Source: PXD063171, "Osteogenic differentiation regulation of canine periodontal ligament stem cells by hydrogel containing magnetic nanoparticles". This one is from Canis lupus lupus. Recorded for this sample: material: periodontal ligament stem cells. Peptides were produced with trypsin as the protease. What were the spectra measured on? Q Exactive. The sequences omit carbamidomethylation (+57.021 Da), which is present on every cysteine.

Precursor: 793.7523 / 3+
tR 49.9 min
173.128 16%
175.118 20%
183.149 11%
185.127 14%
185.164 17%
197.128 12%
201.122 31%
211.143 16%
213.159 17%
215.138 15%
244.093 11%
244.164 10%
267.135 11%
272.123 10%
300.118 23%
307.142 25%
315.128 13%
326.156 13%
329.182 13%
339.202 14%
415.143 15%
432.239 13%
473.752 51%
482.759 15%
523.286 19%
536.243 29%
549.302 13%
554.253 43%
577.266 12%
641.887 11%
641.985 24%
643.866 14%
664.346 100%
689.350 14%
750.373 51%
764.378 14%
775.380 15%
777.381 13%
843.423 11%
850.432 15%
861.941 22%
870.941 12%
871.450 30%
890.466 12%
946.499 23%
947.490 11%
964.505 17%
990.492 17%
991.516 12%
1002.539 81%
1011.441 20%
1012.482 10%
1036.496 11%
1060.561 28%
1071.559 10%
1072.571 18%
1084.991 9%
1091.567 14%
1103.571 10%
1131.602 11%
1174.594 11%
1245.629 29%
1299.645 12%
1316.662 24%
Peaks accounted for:
664.346,y5
1002.539,y8
750.373,b7
473.752,b9-H2O++
554.253,b5
201.122,internal SL
1245.629,y10
536.243,b5-H2O
307.142,y2
1316.662,y11
946.499,b9-H2O
523.286,b10-H2O++
185.164,internal VI-CO
964.505,b9
213.159,internal VI
173.128,internal SL-CO
211.143,internal LP
215.138,internal IT
775.380,y6-NH3
482.759,b9++
339.202,internal PLQ
689.350,b13++
315.128,internal ANE
326.156,b6++
197.128,internal PV
1299.645,y11-NH3
183.149,internal LP-CO
244.093,internal NE
Peptide: SHESLPVITVANEPLQPFLCK
Estimated confidence: 99%
Elemental formula: C107H171N27O32S; Intensity explained: 58%; Stretches of unproven order: S1-L5, I8-T9, N12-E13, P14-Q16, P17-L19, C20-K21